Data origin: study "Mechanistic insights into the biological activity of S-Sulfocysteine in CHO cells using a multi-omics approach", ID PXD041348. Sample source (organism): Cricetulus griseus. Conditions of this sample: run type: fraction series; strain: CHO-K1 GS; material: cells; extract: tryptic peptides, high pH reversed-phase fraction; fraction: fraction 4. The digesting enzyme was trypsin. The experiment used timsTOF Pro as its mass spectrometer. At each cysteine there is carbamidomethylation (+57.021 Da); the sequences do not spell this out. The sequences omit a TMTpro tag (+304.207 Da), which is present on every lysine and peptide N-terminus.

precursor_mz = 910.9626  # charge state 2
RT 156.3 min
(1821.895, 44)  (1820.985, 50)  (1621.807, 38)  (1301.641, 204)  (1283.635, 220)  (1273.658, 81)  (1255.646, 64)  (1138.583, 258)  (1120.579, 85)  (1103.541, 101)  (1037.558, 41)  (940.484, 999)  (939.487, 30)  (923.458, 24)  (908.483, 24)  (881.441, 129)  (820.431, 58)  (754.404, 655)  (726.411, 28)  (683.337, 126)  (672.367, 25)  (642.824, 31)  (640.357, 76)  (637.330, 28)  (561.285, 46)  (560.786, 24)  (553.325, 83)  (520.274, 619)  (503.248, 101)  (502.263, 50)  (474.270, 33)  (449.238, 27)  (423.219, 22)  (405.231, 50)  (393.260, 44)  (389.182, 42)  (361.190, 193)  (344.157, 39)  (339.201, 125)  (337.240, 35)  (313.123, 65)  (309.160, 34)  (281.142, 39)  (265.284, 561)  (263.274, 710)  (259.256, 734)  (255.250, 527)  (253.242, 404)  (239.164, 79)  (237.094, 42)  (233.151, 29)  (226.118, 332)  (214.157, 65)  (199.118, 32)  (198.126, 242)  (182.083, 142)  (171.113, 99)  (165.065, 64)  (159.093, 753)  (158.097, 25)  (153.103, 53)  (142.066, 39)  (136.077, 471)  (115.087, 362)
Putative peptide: TFSNWPTYPQLY, 0.99
PTMs: only the fixed ones | Chemical formula: C82[13C]7H122N16[15N]2O23 | Mass error: +0.0 ppm | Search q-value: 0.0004 | Measured neutral mass: 1819.911 Da | Specificity: one end was not made by the enzyme
Annotated peaks:
136.08,imm Y
159.09,imm W
182.08,y1
226.12,internal PQ
339.20,internal PQL
389.18,internal YPQ
423.22,y3
502.26,y4-H2O
503.25,y4-NH3
520.27,y4
553.33,b2
640.36,b3
683.34,y5
726.41,a4
754.40,b4
881.44,y7
923.46,b5-NH3
940.48,b5
1120.58,b7-H2O
1138.58,b7
1273.66,a8
1283.64,b8-H2O
1301.64,b8
1621.81,b11-H2O